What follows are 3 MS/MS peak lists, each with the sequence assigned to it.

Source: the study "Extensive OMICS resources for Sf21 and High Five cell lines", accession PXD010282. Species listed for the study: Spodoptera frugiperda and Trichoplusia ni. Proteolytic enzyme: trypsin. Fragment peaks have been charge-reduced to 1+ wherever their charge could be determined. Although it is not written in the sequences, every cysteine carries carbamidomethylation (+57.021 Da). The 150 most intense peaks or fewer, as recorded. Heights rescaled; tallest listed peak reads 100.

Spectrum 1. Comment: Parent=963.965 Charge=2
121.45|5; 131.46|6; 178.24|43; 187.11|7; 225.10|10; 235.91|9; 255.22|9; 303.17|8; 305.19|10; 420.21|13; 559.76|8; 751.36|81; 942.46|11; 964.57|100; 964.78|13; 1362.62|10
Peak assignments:
305.19,y3 +GTK
420.21,y4 +N(+0.98)
751.36,y7 +PAY
1362.62,y12
225.10,int. HS
Possible sequences: {"IQHSVTTFFDPAYN(+0.98)GTK": "fairly confident"}
PTMs: deamidation on N14 | Monoisotopic mass: 1925.9159 Da | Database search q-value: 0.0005 | From protein: Uncharacterized protein LOC113508942 isoform X1 (LOC113508942, A0A7E5X5Q3) | Location: 788-804 | Organism: Trichoplusia ni | Stretches of unproven order: I1-V5, T6-D10, P11-Y13, G15-K17

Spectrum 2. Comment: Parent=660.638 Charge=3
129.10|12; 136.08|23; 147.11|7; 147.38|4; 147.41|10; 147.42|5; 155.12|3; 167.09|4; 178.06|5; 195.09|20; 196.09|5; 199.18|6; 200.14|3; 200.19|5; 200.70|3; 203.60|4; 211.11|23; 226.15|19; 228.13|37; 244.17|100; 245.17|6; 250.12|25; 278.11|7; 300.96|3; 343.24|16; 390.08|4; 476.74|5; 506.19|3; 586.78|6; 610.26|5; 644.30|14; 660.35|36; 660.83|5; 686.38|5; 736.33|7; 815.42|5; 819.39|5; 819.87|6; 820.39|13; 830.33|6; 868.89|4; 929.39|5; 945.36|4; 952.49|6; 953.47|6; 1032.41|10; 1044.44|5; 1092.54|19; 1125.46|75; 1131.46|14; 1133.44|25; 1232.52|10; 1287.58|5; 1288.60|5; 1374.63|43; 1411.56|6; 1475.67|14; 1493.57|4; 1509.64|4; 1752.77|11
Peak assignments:
147.11,y1 +K
244.17,y2 +P
343.24,y3 +V
686.38,y6 +DID
815.42,y7 +E
952.49,y8 +H
476.74,y8++
586.78,y10++ +GY
1287.58,y11 +N(+0.98)
644.30,y11++
1374.63,y12 +S
1475.67,y13 +T
819.87,y14++ +Y
1752.77,y15 +N
228.13,b2 +VQ
129.10,y1-H2O
226.15,y2-H2O
211.11,b2-NH3
200.14,a2
250.12,int. NY-CO
278.11,int. NY
136.08,Y immonium
245.17,y2 iso1
Possible sequences: {"VQNYTSN(+0.98)GYHEDIDVPK": "confident"}
PTMs: deamidation on N7 | Monoisotopic mass: 1978.8909 Da | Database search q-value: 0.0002 | From protein: Dihydropyrimidine dehydrogenase [NADP(+)] (LOC113494686, A0A7E5VKS0) | Location: 900-916 | Organism: Trichoplusia ni | Stretches of unproven order: V1-Q2, G8-Y9, D12-D14

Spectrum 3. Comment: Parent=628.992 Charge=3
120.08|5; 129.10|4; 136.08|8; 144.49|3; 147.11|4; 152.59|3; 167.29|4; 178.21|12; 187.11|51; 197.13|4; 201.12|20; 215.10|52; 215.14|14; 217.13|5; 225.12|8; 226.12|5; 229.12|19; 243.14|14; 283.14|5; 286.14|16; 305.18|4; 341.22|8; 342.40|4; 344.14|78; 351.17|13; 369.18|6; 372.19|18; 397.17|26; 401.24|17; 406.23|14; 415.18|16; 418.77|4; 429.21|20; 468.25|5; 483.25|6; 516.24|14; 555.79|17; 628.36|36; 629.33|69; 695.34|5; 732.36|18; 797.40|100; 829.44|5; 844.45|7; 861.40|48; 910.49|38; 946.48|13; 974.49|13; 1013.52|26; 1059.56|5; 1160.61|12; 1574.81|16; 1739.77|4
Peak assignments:
147.11,y1 +K
305.18,y3 +SA
406.23,y4 +T
732.36,y6 +YY
861.40,y7 +E
974.49,y8 +I
401.24,b3 +RMI
201.12,b3++
797.40,b7
910.49,b8 +L
129.10,y1-H2O
397.17,int. PPSD
136.08,Y immonium
Possible sequences: {"RMIPPSDLIEYYTSAK at M+1": "confident"}
PTMs: none | Monoisotopic mass: 1882.9499 Da | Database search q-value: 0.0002 | From protein: Large ribosomal subunit protein uL15m (LOC113493479, A0A7E5VG64) | Location: 201-216 | Organism: Trichoplusia ni | Stretches of unproven order: R1-I3, P4-D7, S14-A15